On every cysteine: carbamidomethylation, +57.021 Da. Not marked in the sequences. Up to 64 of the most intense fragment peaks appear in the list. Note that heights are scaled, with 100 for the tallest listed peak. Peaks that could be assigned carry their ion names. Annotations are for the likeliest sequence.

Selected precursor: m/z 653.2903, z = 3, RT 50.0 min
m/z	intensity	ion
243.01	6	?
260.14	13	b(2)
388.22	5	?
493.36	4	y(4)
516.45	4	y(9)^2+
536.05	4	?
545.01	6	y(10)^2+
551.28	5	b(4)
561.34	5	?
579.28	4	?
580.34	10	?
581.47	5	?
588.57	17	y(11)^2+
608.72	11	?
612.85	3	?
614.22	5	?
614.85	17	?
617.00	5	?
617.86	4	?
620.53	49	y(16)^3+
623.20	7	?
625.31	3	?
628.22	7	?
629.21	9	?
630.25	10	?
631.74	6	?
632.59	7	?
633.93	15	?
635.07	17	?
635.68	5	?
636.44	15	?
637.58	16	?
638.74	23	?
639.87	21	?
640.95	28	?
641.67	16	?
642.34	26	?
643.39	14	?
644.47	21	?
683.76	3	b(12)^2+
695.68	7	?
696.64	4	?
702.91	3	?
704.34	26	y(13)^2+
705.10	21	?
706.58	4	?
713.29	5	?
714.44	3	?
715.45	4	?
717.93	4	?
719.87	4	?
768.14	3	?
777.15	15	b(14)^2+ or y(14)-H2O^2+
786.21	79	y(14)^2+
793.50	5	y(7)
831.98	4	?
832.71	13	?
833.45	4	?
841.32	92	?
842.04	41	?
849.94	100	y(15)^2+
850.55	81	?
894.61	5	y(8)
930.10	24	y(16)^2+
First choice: VCQYTMSGHTNSVSCVK
Confidence in the match: near certain, 99%
Formula: C79H128N24O28S3 | Mass error: -0.1 ppm | Explained intensity: 36% | Bond coverage: 11 of 16 | Neutral mass: 1956.849 Da | Order taken from the database: T5-M6, N11-S12, S14-K17

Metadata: Source organism: Saccharomyces cerevisiae. The digesting enzyme was trypsin. The instrument was LTQ Orbitrap. The fragment scans are low resolution (about ±0.5 m/z).